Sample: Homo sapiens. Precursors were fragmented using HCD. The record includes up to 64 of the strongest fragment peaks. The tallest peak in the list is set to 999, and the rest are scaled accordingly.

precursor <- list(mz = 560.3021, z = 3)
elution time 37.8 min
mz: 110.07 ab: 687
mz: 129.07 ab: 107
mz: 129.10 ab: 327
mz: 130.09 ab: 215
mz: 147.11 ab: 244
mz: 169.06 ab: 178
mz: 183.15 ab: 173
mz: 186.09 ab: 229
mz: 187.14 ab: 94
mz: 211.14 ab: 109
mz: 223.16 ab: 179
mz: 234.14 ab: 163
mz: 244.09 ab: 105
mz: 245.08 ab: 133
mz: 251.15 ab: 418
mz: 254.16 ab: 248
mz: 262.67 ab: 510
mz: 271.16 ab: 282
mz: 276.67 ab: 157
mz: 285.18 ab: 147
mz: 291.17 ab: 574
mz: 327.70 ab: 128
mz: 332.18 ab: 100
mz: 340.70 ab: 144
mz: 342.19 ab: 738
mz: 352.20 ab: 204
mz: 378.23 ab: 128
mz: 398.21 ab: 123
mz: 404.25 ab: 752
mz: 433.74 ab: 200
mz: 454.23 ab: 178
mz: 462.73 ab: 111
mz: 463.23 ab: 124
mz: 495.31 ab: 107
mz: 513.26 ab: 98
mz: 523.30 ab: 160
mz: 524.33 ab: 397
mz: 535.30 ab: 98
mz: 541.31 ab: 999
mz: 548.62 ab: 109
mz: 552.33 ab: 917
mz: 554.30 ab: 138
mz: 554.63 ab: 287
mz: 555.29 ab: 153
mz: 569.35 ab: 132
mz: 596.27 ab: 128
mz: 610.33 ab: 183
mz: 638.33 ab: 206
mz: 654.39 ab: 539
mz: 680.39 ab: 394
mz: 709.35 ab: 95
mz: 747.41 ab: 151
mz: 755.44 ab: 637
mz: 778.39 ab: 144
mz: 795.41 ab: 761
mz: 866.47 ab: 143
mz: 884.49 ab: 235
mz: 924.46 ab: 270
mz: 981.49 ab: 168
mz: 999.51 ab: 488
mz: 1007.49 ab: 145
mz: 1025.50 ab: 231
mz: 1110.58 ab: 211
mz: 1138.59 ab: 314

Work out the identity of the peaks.
541.31 y5; 552.33 b5; 795.41 b7; 404.25 y4; 342.19 b3; 110.07 immonium H; 755.44 y7; 291.17 y3; 654.39 y6; 999.51 y9; 251.15 internal LH; 524.33 a5; 680.39 b6; 129.10 y1-H2O; 1138.59 b10; 554.63 p-NH3+++; 271.16 y5++; 924.46 b8; 147.11 y1; 884.49 y8; 1025.50 b9; 186.09 b2; 130.09 y1-NH3; 638.33 b11++; 352.20 internal TLH; 433.74 y8-H2O++; 223.16 internal LH-CO; 169.06 b2-NH3; 454.23 internal PLQN(+0.98); 183.15 internal PL-CO; 981.49 y9-H2O; 234.14 y2; 523.30 y5-H2O; 276.67 b5++; 555.29 y10-H2O++; 747.41 y13++; 1007.49 b9-H2O; 778.39 b7-NH3; 340.70 b6++; 866.47 y8-H2O; 554.30 p-H2O+++; 245.08 internal N(+0.98)E; 327.70 y6++; 378.23 y7++; 463.23 b8++ 13C; 398.21 b7++; 462.73 b8++; 211.14 internal PL; 495.31 internal QRPL; 244.09 internal QN(+0.98); 332.18 b6-NH3++; 513.26 b9++; 535.30 b5-NH3

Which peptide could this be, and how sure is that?
GQRPLQN(+0.98)ETLHLGSK 99%

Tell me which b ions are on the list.
b2, b3, b5, b6, b7, b8, b9, b10 and b11.

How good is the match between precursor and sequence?
The mass error is +2.8 ppm, as the calculated m/z is 560.3006.